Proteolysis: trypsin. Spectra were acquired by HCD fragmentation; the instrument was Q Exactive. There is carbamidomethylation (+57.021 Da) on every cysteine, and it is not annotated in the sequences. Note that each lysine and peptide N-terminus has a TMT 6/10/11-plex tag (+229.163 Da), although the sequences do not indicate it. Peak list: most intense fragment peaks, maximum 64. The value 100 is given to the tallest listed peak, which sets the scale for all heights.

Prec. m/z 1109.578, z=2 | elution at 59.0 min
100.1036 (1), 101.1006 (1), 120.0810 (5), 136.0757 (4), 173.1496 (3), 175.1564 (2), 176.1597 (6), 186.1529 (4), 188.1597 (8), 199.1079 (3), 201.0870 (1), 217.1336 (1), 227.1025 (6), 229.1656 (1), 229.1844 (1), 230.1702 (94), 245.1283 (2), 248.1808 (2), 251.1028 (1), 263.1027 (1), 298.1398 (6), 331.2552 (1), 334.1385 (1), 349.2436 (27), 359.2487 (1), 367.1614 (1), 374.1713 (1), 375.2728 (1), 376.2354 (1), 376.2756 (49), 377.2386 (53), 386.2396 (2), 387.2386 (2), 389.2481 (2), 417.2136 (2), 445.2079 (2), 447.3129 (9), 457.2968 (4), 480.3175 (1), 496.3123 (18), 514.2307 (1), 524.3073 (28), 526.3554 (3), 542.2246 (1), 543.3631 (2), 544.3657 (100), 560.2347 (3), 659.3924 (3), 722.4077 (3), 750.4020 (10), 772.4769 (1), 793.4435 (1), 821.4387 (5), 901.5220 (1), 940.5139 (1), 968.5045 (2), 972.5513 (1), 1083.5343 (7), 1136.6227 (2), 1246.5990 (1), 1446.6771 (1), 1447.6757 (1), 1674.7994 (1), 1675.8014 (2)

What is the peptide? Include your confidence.
FFPEAFDYAELDPAK [99%]

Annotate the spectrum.
376.2756: y1
447.3129: y2
544.3657: y3
659.3924: y4
772.4769: y5
901.5220: y6
972.5513: y7
377.2386: b1
524.3073: b2
750.4020: b4
821.4387: b5
968.5045: b6
1083.5343: b7
1246.5990: b8
1446.6771: b10
1674.7994: b12
359.2487: y1-NH3
526.3554: y3-H2O
349.2436: a1
496.3123: a2
722.4077: a4
793.4435: a5
940.5139: a6
199.1079: int PE-CO
201.0870: int EA
217.1336: int FP-CO
227.1025: int PE
245.1283: int FP
263.1027: int FD
298.1398: int PEA
334.1385: int AFD
374.1713: int FPE
445.2079: int FPEA
560.2347: int PEAFD
120.0810: imm. F
136.0757: imm. Y
230.1702: cleaved tag
1447.6757: b10 isotope
1675.8014: b12 isotope

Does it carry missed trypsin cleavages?
No.

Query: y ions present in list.
y1, y2, y3, y4, y5, y6 and y7.

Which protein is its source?
Smoothelin-like protein 1 (Smtnl1, Q99LM3), residues 385 to 399.

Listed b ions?
b1, b2, b4, b5, b6, b7, b8, b10 and b12.